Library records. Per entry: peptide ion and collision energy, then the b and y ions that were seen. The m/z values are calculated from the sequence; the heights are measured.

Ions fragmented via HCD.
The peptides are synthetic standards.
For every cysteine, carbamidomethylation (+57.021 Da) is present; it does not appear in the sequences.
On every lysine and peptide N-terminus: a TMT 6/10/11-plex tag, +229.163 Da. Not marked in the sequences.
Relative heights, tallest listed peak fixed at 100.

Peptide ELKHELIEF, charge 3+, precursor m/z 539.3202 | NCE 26
166.086 <16> y_1; 295.129 <7> y_2
359.213 <1> b_1; 408.213 <3> y_3
415.281 <6> b_3^2+; 483.810 <21> b_4^2+
548.332 <57> b_5^2+; 604.874 <100> b_6^2+
661.416 <90> b_7^2+; 725.937 <49> b_8^2+

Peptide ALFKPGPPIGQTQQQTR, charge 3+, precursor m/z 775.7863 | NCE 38
175.119 <20> y_1; 276.167 <5> y_2
301.207 <40> b_1; 404.225 <6> y_3
414.291 <38> b_2; 459.812 <100> b_4^2+
508.339 <4> b_5^2+; 532.284 <6> y_4
536.850 <80> b_6^2+; 561.360 <30> b_3
578.807 <3> y_10^2+; 585.376 <7> b_7^2+
627.333 <19> y_11^2+; 660.342 <5> y_5
690.444 <17> b_9^2+; 704.371 <6> y_13^2+
718.955 <9> b_10^2+; 782.984 <9> b_11^2+
833.508 <5> b_12^2+; 883.000 <7> y_14^2+
889.449 <4> y_7; 897.538 <4> b_13^2+
918.618 <12> b_4; 946.470 <24> y_8
956.534 <5> y_15^2+; 961.567 <2> b_14^2+
1013.076 <4> y_16^2+; 1059.554 <5> y_9
1072.692 <4> b_6; 1076.120 <3> b_16^2+
1156.607 <19> y_10; 1253.660 <10> y_11
1310.681 <7> y_12; 1407.734 <33> y_13

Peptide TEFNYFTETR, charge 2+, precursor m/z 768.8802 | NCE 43
175.119 <65> y_1; 276.167 <99> y_2
327.166 <3> y_5^2+; 331.218 <31> b_1
405.209 <9> y_3; 460.260 <63> b_2
506.257 <7> y_4; 607.329 <34> b_3
653.325 <9> y_5; 721.372 <100> b_4
816.389 <8> y_6; 884.435 <29> b_5
930.432 <6> y_7; 1031.504 <8> b_6
1077.500 <11> y_8; 1132.551 <3> b_7
1206.543 <3> y_9

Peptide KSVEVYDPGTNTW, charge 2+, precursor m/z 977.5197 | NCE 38
205.097 <9> y_1; 306.145 <11> y_2
582.855 <10> b_6^2+; 587.428 <18> b_1
640.369 <100> b_7^2+; 674.460 <10> b_2
675.310 <10> y_6; 688.895 <2> b_8^2+
717.406 <5> b_9^2+; 767.930 <1> b_10^2+
773.529 <8> b_3; 824.951 <1> b_11^2+
902.571 <28> b_4; 1001.640 <14> b_5
1164.703 <7> b_6; 1279.730 <30> b_7